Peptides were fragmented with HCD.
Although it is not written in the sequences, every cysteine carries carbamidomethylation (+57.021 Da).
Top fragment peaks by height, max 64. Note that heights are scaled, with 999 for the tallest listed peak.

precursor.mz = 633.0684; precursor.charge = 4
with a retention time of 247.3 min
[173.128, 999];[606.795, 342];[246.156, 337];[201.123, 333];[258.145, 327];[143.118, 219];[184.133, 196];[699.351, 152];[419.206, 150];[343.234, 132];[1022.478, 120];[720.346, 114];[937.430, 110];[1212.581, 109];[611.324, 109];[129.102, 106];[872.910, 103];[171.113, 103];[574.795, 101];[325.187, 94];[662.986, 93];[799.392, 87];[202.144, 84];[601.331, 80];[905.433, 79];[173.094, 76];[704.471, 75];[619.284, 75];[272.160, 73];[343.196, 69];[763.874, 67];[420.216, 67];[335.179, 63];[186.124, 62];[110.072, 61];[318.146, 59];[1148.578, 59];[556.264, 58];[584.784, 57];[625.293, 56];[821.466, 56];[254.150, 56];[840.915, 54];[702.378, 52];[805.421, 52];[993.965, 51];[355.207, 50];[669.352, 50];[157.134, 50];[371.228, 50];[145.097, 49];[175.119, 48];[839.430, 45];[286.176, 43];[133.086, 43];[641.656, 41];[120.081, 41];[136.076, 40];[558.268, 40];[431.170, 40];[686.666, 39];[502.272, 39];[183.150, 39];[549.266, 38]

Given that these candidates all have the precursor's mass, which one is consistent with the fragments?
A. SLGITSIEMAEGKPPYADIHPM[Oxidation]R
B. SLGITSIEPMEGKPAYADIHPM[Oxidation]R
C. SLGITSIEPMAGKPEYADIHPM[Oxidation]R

The peptide is SLGITSIEMAEGKPPYADIHPM[Oxidation]R (A). Ion matches (b and y): 16 for A, 10 for B and 10 for C.

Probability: 0.99
Peaks accounted for: imm H 110.072 | imm Y 136.076 | int. LG-CO 143.118 | int. LG 171.113 | a2 173.128 | y1 175.119 | int. GK 186.124 | b2 201.123 | int. GIT-H2O 254.150 | b3 258.145 | int. GIT 272.160 | y5^2 335.179 | a4 343.234 | y3-CH4SO 355.207 | b4 371.228 | y3 419.206 | y9-H2O^2 549.266 | y4 556.264 | y9^2 558.268 | y10-CH4SO^2 574.795 | y10^2 606.795 | y5 669.352 | y18^3 686.666 | y12^2 699.351 | y19^3 720.346 | y13^2 763.874 | y14^2 799.392 | y10-CH4SO 1148.578 | y10 1212.581